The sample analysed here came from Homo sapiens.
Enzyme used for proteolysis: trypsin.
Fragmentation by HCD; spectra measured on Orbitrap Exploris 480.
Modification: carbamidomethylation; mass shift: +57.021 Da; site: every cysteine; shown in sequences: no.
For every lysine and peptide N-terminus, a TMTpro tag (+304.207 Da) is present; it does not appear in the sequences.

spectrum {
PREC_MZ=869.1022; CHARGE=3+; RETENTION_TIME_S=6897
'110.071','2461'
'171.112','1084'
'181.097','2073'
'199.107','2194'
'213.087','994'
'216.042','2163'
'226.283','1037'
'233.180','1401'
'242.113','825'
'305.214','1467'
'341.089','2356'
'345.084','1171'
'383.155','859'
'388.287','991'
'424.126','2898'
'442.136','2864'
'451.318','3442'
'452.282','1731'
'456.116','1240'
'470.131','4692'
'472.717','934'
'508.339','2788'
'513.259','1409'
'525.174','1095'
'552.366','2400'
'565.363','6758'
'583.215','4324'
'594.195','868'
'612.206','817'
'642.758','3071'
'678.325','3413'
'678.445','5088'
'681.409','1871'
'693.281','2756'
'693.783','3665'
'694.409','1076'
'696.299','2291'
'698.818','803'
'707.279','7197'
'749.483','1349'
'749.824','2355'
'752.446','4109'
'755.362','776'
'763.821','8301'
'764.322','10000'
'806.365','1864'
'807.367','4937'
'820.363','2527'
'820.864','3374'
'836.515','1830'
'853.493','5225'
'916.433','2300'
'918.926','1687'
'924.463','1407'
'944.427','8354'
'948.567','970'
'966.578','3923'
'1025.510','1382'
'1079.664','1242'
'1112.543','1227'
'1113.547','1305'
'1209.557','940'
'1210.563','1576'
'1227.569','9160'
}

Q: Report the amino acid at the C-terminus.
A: K (lysine).

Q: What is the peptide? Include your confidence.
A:
#1 EEDEHPY[Phospho]ELLLTAETK: 0.99

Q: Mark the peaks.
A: 110.071 = imm. H; 216.042 = imm. Y(ph); 305.214 = cleaved tag; 451.318 = y(1); 470.131 = PY[Phospho]E internal; 472.717 = b(5)^2; 552.366 = y(2); 583.215 = PY[Phospho]EL internal; 642.758 = b(7)^2; 678.325 = b(3); 681.409 = y(3); 696.299 = PY[Phospho]ELL internal; 707.279 = b(8)^2; 752.446 = y(4); 763.821 = b(9)^2; 764.322 = b(9)^2 13C; 807.367 = b(4); 820.363 = b(10)^2; 820.864 = b(10)^2 13C; 853.493 = y(5); 916.433 = a(5); 944.427 = b(5); 948.567 = y(6)-18; 966.578 = y(6); 1079.664 = y(7)